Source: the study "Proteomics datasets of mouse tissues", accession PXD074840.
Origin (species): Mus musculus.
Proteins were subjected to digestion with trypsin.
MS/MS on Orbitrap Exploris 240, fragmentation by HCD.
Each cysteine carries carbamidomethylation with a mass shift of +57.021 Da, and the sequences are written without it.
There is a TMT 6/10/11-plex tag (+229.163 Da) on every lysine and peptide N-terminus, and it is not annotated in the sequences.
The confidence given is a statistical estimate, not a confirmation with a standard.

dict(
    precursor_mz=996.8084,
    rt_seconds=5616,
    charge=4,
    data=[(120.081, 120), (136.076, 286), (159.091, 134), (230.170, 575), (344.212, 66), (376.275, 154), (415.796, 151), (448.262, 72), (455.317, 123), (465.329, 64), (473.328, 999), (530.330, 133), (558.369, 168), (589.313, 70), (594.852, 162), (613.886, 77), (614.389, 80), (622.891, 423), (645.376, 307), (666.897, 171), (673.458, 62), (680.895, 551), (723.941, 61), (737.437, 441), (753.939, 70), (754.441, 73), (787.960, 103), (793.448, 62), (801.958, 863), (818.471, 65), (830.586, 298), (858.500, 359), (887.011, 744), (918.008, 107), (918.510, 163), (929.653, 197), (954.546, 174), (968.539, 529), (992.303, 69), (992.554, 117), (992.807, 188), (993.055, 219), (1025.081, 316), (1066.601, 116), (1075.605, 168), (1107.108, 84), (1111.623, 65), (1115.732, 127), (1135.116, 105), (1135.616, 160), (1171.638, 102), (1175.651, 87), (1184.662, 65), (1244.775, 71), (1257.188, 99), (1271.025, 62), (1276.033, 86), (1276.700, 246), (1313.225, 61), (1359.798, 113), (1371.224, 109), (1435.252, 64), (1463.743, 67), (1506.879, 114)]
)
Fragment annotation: 376.275 is y1, 473.328 is y2, 830.586 is y3, 415.796 is y3²⁺, 929.653 is y4, 465.329 is y4²⁺, 1115.732 is y5, 558.369 is y5²⁺, 1244.775 is y6, 622.891 is y6²⁺, 1359.798 is y7, 1506.879 is y8, 753.939 is y8²⁺, 918.008 is y11²⁺, 1135.116 is y15²⁺, 344.212 is b1, 589.313 is b4, 530.330 is b6²⁺, 594.852 is b7²⁺, 645.376 is b8²⁺, 680.895 is b9²⁺, 737.437 is b10²⁺, 801.958 is b11²⁺, 858.500 is b12²⁺, 887.011 is b13²⁺, 968.539 is b14²⁺, 1025.081 is b15²⁺, 1075.605 is b16²⁺, 1175.651 is b18²⁺, 1435.252 is b22²⁺, 455.317 is y2-H2O, 613.886 is y6-H2O²⁺, 793.448 is b11-NH3²⁺, 1066.601 is b16-H2O²⁺, 992.303 is p-H2O⁴⁺, 992.554 is p-NH3⁴⁺, 120.081 is Imm-F, 136.076 is Imm-Y, 159.091 is Imm-W, 230.170 is cleaved tag, 614.389 is y6-H2O²⁺ 13C, 754.441 is y8²⁺ 13C, 918.510 is y11²⁺ 13C, 992.807 is p-NH3⁴⁺ 13C, 993.055 is p-NH3⁴⁺ 13C2, 1135.616 is y15²⁺ 13C
Sequence: NGSTLKETAIELGYLTAEQFDEWVKPK
Certainty: confident
Alternatives: none close
Elemental formula: C171[13C]16H295N37[15N]4O53; Monoisotopic mass: 3983.2067 Da; Precursor mass error: -0.6 ppm; Matched intensity: 86%; Backbone bonds with an ion: 22 of 26; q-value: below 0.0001; Observed mass: 3983.204 Da